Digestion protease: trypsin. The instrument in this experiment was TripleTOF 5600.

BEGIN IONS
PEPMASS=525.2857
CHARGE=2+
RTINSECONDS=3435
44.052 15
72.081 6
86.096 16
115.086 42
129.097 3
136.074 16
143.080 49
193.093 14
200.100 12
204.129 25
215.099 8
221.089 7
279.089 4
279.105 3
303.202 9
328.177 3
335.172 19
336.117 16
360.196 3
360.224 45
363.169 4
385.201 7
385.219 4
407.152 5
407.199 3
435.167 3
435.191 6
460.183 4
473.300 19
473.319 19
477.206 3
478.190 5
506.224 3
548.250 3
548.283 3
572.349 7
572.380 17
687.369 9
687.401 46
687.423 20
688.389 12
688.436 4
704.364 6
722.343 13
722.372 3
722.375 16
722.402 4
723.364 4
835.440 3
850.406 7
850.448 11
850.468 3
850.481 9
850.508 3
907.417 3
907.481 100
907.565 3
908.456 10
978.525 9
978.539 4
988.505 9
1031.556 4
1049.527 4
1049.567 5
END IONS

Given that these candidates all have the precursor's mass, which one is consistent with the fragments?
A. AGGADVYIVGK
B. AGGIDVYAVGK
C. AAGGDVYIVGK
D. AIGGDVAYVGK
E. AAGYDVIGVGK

Selected: E, AAGYDVIGVGK. Ion matches (b and y): 3 for A, 3 for B, 7 for C, 3 for D and 13 for E.

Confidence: confident, 99%
Peak labels: V immonium (72.081), L/I immonium (86.096), a2+ (115.086), Y immonium (136.074), b2+ (143.080), int(GY-CO) (193.093), b3+ (200.100), y2+ (204.129), int(DV) (215.099), int(GY) (221.089), y3+ (303.202), a4+ (335.172), int(GYD) (336.117), y4+ (360.224), b4+ (363.169), int(DVIG) (385.201), int(AGYD) (407.152), int(GYDV) (435.191), b5-H2O+ (460.183), y5+ (473.300), b5+ (478.190), y6+ (572.380), y7+ (687.401), y8+ (850.468), y9+ (907.481), y10+ (978.525), precursor+ (1049.567)